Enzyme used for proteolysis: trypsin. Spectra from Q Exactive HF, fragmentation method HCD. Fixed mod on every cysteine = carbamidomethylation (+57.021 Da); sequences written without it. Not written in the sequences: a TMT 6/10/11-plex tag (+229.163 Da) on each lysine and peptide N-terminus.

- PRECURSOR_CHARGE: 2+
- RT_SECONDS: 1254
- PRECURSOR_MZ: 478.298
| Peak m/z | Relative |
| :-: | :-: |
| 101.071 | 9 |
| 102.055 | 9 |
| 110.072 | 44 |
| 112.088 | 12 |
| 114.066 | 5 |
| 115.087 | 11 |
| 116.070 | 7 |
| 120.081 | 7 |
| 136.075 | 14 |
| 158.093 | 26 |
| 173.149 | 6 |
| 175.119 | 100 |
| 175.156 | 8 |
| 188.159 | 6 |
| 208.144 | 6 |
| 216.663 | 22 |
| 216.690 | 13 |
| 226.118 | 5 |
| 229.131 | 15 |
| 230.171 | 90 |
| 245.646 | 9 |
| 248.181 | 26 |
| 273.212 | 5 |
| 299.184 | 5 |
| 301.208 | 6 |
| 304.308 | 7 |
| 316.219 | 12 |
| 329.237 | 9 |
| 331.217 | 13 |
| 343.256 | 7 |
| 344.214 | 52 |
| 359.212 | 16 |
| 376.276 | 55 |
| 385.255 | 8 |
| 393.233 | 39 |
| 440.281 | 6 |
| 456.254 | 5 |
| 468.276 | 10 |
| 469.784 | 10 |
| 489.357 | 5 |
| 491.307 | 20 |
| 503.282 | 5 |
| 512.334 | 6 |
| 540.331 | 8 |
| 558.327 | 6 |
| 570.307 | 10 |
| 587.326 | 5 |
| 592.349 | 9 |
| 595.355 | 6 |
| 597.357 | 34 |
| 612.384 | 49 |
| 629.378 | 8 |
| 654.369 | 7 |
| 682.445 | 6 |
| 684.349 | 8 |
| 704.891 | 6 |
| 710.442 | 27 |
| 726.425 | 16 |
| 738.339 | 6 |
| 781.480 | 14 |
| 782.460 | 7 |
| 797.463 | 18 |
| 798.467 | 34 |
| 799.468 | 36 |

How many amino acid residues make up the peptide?
7 residues long.

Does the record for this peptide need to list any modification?
No, there is none to report.

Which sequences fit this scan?
NPVGLAR
Conf.: 95%
Next best: none

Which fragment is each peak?
mz,ion
112.088,R-17 immonium
158.093,y1-17
175.119,y1
229.131,y2-17
230.171,whole tag
316.219,a1
344.214,b1
469.784,prec-17(2+)
540.331,b3
595.355,y6-17
597.357,b4
612.384,y6
682.445,a5
710.442,b5
781.480,b6

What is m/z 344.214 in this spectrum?
m/z 344.214 is assigned as b1, that is, the first residue (N), charge 1+.

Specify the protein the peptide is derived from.
Otoferlin (Otof, Q9ERC5), residues 1918 to 1924 (not unique: other genes encoding it, 1).

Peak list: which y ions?
y1 and y6.

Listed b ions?
b1, b3, b4, b5 and b6.